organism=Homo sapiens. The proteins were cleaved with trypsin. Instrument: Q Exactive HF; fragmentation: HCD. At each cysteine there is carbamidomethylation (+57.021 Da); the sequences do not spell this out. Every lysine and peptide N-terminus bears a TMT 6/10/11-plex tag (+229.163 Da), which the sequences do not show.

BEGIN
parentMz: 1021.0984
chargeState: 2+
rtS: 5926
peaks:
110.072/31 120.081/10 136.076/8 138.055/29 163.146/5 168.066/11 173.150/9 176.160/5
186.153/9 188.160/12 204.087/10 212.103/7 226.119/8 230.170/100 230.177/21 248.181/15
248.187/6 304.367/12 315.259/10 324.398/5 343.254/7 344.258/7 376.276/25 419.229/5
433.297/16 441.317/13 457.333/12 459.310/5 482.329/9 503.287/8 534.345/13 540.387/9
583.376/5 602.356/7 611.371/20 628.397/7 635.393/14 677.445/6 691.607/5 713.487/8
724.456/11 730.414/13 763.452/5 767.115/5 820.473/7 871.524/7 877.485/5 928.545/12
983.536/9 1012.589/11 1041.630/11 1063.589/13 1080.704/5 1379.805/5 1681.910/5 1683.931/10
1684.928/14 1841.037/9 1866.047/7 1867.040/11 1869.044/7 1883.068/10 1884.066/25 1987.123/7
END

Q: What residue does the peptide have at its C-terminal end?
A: Lysine, written K.

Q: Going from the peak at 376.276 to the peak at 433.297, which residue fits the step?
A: Taking the difference yields 57.021, in agreement with glycine (G), residue mass 57.021.

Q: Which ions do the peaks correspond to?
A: 230.170 = tag ion; 376.276 = y1; 433.297 = y2; 635.393 = y4; 534.345 = y3; 928.545 = b6-NH3; 724.456 = b4-NH3; 1012.589 = precursor-NH3^2; 1041.630 = b7-NH3; 120.081 = imm F; 315.259 = a1; 983.536 = y7; 482.329 = b2-NH3; 136.076 = imm Y; 628.397 = b3; 602.356 = b8-H2O^2; 820.473 = y6; 871.524 = b5-NH3; 343.254 = b1; 1681.910 = y13-NH3; 763.452 = y5

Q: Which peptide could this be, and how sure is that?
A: LREIFGLYGQTTGK, confident

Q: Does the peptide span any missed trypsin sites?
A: The missed-cleavage count is 1, with no cut after R2.